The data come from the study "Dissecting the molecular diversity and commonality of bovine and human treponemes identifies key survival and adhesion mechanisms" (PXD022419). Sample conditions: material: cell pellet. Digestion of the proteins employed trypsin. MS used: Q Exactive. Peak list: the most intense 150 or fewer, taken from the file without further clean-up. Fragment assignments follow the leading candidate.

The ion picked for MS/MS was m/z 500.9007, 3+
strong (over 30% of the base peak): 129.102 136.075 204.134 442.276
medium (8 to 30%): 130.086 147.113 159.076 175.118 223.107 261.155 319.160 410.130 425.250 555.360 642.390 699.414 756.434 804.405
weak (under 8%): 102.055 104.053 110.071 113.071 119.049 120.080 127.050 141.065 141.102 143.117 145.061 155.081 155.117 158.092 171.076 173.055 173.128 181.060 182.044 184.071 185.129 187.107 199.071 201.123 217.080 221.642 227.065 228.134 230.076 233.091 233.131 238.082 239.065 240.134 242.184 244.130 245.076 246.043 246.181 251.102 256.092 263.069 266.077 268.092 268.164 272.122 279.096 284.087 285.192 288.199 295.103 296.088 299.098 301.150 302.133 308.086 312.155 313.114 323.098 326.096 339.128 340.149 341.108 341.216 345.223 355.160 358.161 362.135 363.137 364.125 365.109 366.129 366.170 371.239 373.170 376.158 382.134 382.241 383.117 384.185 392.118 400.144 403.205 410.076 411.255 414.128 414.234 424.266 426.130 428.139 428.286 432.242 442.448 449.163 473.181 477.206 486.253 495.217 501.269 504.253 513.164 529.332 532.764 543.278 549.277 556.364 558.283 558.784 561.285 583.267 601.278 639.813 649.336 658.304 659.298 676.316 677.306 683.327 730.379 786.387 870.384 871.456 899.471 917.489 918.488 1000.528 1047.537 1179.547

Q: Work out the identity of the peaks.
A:
136.075,imm. Y
204.134,y2+
129.102,y1-H2O+
319.160,y3+
147.113,y1+
130.086,y1-NH3+
804.405,y7+
159.076,b2+
102.055,imm. E
366.129,internal-SYD
676.316,y6+
432.242,y4+
187.107,y2-NH3+
658.304,y6-H2O+
1000.528,y9-CH4SO+
426.130,internal-YDM[+15.9949]
301.150,y3-H2O+
1179.547,y10+
786.387,y7-H2O+
561.285,y5+
141.065,b2-H2O+
104.053,imm. M
917.489,y8+
414.234,y4-H2O+
486.253,internal-IKDE
532.764,y9++
495.217,p-NH3+++
302.133,y3-NH3+
513.164,internal-SYDM[+15.9949]
899.471,y8-H2O+
373.170,internal-KDE
543.278,y5-H2O+
355.160,internal-KDE-H2O
340.149,internal-DEL-H2O
358.161,internal-DEL
918.488,y8+ 13C

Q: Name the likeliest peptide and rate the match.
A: ASYDM[+15.9949]IKDELN[+0.9840]GK (99%)

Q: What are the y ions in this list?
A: y1, y2, y3, y4, y5, y6, y7, y8, y9 and y10.

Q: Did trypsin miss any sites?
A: The peptide has 1, after K7.

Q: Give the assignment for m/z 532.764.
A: m/z 532.764 is identified as y9++, representing the last 9 residues (MIKDELNGK), charge 2+.